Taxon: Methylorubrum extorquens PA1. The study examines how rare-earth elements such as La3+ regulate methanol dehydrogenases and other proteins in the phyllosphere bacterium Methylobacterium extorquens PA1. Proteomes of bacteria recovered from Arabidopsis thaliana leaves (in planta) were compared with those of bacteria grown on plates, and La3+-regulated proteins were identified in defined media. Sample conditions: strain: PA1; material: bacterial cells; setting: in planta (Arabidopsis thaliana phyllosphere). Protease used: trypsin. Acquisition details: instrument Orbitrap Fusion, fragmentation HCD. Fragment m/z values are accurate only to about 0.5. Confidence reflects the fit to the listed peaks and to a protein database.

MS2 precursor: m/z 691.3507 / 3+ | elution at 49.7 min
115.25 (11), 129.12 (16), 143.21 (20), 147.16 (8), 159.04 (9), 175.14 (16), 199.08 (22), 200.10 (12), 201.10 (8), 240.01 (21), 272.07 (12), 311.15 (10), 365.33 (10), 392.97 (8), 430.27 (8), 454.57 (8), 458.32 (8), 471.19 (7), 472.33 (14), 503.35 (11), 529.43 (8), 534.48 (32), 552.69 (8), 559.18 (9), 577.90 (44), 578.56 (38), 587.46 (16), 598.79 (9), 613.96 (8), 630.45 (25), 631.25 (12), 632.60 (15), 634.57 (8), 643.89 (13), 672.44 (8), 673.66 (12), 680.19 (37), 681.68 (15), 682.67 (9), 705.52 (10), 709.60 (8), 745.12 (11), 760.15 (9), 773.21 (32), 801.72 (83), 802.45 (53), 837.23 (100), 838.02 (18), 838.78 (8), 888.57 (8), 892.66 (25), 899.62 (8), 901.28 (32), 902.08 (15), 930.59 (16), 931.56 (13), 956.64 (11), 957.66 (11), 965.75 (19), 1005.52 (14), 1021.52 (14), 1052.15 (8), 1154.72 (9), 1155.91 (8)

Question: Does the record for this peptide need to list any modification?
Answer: No, nothing to report.

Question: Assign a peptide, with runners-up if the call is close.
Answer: AAEQAGGEVGGRTESALEALR
How sure: 0.98

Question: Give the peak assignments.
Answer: 175.14 = y1 | 672.44 = y6 | 888.57 = y8 | 630.45 = y12^2+ | 680.19 = y13^2+ | 773.21 = y15^2+ | 801.72 = y16^2+ | 837.23 = y17^2+ | 901.28 = y18^2+ | 965.75 = y19^2+ | 143.21 = b2 | 272.07 = b3 | 471.19 = b5 | 956.64 = y19-18^2+